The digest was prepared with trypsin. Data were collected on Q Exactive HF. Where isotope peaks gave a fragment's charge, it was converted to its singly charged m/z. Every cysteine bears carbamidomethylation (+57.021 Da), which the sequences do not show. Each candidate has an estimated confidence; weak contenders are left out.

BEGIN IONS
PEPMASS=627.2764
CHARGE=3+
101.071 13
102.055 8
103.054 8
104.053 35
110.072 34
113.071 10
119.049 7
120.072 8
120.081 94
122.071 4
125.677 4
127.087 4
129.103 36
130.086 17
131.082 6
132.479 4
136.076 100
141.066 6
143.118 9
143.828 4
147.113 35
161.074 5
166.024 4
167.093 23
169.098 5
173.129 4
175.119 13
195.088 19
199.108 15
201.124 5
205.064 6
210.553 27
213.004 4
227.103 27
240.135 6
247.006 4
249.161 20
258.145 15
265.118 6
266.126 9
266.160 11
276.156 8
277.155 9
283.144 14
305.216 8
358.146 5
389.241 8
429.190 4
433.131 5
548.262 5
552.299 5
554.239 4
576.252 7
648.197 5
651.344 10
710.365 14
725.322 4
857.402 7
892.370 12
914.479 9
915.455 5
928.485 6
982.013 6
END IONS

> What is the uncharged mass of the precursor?
1878.807 Da; that is (m/z − 1.00728) times 3.

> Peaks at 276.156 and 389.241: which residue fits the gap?
The two peaks differ by 113.085; this matches leucine or isoleucine (L/I), residue mass 113.084.

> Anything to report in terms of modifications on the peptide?
Yes. Modification entry: oxidation on M10.

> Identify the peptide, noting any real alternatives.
{"FYGHAMQGMM[Oxidation]GTYLEK": "90%", "FYGHAMQGM[Oxidation]MGTYLEK": "5%"}
The site of the modification is ambiguous.

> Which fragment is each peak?
  147.11 y_1
  276.16 y_2
  389.24 y_3
  552.30 y_4
  710.37 y_6
  857.40 y_7
  576.25 b_5
  892.37 b_8
  129.10 y_1-H2O
  130.09 y_1-NH3
  258.15 y_2-H2O
  283.14 a_2
  548.26 a_5
  167.09 int GH-CO
  195.09 int GH
  205.06 int M[Oxidation]G
  265.12 int TY
  277.16 int YL
  358.15 int YGH
  101.07 Q immonium
  102.06 E immonium
  104.05 M immonium
  110.07 H immonium
  120.08 F immonium
  136.08 Y immonium

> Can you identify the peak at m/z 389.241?
m/z 389.241 is assigned as y_3, that is, the last 3 residues (LEK), charge 1+.

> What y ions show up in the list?
y1, y2, y3, y4, y6 and y7.